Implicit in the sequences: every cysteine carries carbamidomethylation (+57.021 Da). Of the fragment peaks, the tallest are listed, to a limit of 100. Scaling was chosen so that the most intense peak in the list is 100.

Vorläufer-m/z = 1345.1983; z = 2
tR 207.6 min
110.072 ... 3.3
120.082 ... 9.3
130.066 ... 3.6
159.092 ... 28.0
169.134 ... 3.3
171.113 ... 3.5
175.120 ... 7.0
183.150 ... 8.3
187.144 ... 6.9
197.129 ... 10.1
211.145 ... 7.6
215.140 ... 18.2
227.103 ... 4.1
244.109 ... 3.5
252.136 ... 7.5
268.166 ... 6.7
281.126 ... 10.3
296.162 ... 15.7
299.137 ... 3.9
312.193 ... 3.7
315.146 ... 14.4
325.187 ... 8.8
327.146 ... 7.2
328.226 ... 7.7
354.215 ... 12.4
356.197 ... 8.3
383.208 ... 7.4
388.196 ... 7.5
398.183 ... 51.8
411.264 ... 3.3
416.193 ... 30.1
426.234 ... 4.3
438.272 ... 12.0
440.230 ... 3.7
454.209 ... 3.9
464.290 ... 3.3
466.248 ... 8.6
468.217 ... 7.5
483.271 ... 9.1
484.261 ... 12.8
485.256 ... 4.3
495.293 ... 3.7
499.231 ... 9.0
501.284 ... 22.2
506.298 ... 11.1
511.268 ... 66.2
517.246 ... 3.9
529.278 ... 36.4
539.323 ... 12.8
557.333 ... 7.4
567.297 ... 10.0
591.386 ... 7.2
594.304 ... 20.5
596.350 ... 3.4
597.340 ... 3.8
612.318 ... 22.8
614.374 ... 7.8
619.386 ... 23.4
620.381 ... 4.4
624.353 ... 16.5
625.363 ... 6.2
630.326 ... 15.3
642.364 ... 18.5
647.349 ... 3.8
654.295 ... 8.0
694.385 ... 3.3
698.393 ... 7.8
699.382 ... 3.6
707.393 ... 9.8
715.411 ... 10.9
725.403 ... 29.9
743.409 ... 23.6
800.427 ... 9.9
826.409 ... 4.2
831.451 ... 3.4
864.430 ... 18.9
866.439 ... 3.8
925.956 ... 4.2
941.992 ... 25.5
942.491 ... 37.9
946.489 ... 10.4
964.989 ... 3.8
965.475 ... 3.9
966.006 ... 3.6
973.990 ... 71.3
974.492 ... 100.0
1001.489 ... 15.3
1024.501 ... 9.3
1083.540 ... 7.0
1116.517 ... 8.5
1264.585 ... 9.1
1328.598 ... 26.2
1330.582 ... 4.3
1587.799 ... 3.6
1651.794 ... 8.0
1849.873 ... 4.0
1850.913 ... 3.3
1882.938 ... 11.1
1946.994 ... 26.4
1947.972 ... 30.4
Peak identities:
- y4, 468.217
- y5, 654.295
- y7, 864.430
- y8, 1001.489
- y9, 1116.517
- y11, 1328.598
- y14 2+, 826.409
- y17 2+, 973.990
- b3, 315.146
- b4, 416.193
- b5, 529.278
- b6, 642.364
- b7, 743.409
- y7-CH4SO, 800.427
- y17-CH4SO 2+, 941.992
- y17-H2O 2+, 964.989
- y17-NH3 2+, 965.475
- b4-H2O, 398.183
- b5-H2O, 511.268
- b6-H2O, 624.353
- b7-H2O, 725.403
- a4, 388.196
- a5, 501.284
- a7, 715.411
- PI-CO internal, 183.150
- TI-CO internal, 187.144
- TI-H2O internal, 197.129
- PI internal, 211.145
- TI internal, 215.140
- GW internal, 244.109
- TPP internal, 296.162
- ITP internal, 312.193
- TII internal, 328.226
- PPTPI internal, 506.298
- PPTPII internal, 619.386
- Imm-H, 110.072
- Imm-W, 159.092
- y17-CH4SO 2+ M+1, 942.491
- y17 2+ M+1, 974.492
Candidate peptides: {"AGWTIITPPTPIIPDDHPLWM(+15.99)SSK": "99%"}
Modifications: oxidation on M21
Chemical formula: C125H189N29O35S
Monoisotopic mass: 2688.3622 Da
Backbone bonds with an ion: 12 of 23
Source protein: Glycine amidinotransferase, mitochondrial (GATM, P50440)
Location: 333-356
Precursor neutral mass: 2688.382 Da

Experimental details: Species: Homo sapiens. The sample: method: Q Exactive, LC-MS/MS. The proteins had been digested by trypsin. These are HCD spectra.